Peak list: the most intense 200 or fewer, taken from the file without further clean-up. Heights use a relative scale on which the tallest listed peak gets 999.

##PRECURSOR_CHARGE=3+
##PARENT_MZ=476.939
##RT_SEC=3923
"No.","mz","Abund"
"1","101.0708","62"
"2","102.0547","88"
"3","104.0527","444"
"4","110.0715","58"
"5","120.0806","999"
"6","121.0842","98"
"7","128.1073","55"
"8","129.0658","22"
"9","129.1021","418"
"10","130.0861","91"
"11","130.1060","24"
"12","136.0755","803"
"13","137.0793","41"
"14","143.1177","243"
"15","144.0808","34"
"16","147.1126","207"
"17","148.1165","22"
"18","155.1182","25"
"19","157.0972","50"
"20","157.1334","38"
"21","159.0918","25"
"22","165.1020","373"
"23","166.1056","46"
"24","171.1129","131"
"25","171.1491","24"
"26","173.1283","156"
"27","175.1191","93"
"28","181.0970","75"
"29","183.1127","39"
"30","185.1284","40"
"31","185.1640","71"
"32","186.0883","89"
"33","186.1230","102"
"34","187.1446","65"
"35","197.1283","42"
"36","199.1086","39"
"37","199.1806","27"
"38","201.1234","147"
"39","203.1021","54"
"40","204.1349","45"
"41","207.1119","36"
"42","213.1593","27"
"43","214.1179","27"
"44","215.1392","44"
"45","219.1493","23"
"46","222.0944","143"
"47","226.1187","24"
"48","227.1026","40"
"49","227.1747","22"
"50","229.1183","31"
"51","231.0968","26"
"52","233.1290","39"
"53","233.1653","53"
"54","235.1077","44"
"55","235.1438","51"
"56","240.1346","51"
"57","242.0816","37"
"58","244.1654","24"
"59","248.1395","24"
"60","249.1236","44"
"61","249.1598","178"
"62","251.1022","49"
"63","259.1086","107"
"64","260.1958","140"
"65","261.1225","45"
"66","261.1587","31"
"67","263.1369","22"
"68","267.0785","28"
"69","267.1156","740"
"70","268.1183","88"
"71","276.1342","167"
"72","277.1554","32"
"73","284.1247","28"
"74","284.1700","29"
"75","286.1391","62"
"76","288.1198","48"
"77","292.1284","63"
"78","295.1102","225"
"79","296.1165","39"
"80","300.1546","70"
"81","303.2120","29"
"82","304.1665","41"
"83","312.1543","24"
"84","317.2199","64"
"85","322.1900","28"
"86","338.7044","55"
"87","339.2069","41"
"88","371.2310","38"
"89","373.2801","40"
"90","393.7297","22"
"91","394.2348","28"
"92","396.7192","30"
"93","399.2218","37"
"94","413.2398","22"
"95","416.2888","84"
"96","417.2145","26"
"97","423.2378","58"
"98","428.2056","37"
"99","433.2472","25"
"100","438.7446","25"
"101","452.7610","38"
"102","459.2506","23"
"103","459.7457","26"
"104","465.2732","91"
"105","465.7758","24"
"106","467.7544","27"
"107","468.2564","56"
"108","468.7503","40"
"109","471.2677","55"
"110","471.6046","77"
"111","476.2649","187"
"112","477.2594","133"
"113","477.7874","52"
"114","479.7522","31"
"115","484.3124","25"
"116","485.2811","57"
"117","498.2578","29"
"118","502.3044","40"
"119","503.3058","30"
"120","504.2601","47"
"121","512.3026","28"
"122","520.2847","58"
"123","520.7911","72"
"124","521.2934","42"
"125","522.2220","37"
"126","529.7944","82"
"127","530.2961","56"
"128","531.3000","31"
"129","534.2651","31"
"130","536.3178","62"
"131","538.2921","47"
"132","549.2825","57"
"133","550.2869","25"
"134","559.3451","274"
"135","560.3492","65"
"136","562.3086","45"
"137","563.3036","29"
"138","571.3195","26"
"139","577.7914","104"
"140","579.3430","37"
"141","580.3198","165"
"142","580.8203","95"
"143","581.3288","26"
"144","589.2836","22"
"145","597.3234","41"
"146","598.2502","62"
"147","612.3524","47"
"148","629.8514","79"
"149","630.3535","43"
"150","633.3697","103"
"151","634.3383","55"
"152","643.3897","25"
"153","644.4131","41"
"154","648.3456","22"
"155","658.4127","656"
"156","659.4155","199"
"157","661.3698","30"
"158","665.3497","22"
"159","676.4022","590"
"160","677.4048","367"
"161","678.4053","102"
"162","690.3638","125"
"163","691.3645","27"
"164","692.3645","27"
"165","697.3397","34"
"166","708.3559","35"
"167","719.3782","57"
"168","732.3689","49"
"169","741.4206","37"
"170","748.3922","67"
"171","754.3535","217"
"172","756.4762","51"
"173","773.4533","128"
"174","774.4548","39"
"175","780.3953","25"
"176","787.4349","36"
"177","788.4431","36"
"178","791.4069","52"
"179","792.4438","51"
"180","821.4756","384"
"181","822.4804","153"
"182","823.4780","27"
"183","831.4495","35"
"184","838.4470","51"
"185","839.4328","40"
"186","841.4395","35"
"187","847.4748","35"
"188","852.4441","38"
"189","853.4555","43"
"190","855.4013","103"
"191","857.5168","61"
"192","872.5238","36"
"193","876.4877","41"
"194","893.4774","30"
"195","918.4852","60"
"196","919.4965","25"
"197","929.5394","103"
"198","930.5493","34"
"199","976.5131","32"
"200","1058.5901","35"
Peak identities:
a2: 143.1177
y10++: 580.3198
b2: 171.1129
y6: 773.4533
y8: 929.5394
y10++ 13C: 580.8203
y1: 175.1191
y8++: 465.2732
immonium E: 102.0547
y9++: 529.7944
y11++: 629.8514
precursor-NH3+++ 13C: 471.6046
y9-H2O++: 520.7911
y9++ 13C: 530.2961
precursor-NH3+++: 471.2677
y11++ 13C: 630.3535
y9-H2O++ 13C: 521.2934
y5: 644.4131
y6 13C: 774.4548
b4: 371.2310
y7: 872.5238
y9: 1058.5901
y8 13C: 930.5493
y2: 303.2120
y10-H2O++: 571.3195
y8++ 13C: 465.7758
Candidate sequences:
1. GLVTEGVEEVIKR, probability 0.90
PTMs: none
Backbone bonds with an ion: 9 of 12
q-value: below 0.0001
Order not fixed by the main ion series: G1-L2, E9-I11

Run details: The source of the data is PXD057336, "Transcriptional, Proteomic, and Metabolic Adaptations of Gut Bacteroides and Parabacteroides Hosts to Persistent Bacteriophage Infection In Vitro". Digestion was done with trypsin. Precursors were fragmented using HCD; instrument: Orbitrap Exploris 480.